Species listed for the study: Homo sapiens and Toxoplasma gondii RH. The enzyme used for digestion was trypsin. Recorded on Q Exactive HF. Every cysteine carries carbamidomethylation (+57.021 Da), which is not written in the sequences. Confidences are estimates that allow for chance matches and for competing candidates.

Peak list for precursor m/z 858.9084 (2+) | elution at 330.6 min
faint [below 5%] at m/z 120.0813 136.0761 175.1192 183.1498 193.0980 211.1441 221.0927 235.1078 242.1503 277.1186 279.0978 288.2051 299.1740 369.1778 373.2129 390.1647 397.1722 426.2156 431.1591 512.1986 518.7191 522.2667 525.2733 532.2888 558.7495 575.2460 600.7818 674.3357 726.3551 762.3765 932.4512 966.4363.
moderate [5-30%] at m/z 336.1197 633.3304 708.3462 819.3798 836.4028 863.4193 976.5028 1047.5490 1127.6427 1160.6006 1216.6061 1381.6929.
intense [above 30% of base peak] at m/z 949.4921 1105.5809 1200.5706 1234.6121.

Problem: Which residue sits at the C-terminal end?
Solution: It is arginine (R).

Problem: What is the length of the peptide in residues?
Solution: 14 residues in total.

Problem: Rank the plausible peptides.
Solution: GYDFEGVIQWFAER
Conf.: 99%

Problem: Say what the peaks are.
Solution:
1105.58	y9
949.49	y7
836.40	y6
708.35	y5
1381.69	y11
819.38	y6-NH3
1216.61	y10-H2O
336.12	b3
522.27	y4
193.10	a2
175.12	y1
221.09	b2
136.08	Y immonium
120.08	F immonium
277.12	int FE
279.10	int YD
Probably mixed in: AAVETAECVNAAIILALTETGQTAR, 3+, precursor 858.45. Ions: b3 242.15, y5 532.29, y6 633.33, y7 762.38, y8 863.42, y9 976.50, y10 1047.55